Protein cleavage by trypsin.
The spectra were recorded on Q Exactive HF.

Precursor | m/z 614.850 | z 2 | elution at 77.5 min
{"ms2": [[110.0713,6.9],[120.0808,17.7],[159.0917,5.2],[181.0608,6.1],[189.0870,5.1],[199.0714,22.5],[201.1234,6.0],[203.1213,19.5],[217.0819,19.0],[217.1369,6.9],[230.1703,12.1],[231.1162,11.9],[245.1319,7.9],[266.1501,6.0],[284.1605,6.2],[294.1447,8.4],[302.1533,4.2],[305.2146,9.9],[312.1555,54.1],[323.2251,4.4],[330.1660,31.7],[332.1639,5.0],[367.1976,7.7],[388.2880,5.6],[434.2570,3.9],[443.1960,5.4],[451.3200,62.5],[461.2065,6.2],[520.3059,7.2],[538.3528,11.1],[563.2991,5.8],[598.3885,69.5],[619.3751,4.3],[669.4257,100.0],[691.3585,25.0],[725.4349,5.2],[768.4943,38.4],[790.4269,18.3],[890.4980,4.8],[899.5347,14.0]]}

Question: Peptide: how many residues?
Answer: 8 residues.

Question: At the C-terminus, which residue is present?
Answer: That is lysine (K).

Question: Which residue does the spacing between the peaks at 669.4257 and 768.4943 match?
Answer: They sit 99.0686 apart, and that matches valine (V) (residue mass 99.0684).

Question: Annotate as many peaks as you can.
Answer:
y1 +K[TMTpro]: 451.3200
y2 +F: 598.3885
y3 +A: 669.4257
y4 +V: 768.4943
y5 +M: 899.5347
b2 +ES: 217.0819
b3 +I: 330.1660
b4 +M: 461.2065
b2-H2O: 199.0714
b3-H2O: 312.1555
b4-H2O: 443.1960
a2: 189.0870
internal SI: 201.1234
internal MV-CO: 203.1213
internal IM-CO: 217.1369
internal MV: 231.1162
internal IM: 245.1319
internal MVA: 302.1533
internal SIM: 332.1639
imm. F: 120.0808
whole tag: 305.2146

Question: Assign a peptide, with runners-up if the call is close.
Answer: ESIMVAFK[TMTpro]
Confidence: 99%

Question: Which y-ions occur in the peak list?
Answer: y1, y2, y3, y4 and y5.

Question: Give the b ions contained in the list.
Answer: b2, b3 and b4.

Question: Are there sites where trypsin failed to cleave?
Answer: None.